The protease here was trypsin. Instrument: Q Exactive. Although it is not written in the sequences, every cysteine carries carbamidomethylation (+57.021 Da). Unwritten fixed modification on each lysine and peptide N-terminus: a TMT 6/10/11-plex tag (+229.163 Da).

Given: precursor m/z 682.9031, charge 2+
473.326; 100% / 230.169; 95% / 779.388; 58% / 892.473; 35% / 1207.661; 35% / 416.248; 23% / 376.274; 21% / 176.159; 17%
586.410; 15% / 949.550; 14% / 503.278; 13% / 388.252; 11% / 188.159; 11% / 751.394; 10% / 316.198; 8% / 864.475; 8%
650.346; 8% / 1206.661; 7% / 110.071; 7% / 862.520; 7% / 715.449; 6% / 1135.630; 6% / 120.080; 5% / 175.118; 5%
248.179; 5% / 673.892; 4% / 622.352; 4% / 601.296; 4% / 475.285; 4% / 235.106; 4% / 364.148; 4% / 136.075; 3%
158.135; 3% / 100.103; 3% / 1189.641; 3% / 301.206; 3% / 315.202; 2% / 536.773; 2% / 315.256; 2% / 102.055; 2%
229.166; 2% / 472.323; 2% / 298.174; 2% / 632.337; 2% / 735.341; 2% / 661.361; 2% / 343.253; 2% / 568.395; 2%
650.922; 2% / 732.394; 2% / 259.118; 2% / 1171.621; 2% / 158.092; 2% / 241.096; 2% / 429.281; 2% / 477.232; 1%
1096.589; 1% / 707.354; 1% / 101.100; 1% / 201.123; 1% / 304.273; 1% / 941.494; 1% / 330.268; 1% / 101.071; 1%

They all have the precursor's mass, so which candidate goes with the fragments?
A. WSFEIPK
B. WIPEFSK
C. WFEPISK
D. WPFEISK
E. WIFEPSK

A

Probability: 99%
Explained peaks:
- 102.055: immonium E
- 120.080: immonium F
- 230.169: cleaved tag
- 235.106: int(SF)
- 364.148: int(SFE)
- 376.274: y1
- 388.252: a1
- 416.248: b1
- 473.326: y2
- 477.232: int(SFEI)
- 503.278: b2
- 568.395: y3-18
- 586.410: y3
- 622.352: a3
- 632.337: b3-18
- 650.346: b3
- 673.892: prec-18^2
- 715.449: y4
- 751.394: a4
- 779.388: b4
- 862.520: y5
- 864.475: a5
- 892.473: b5
- 949.550: y6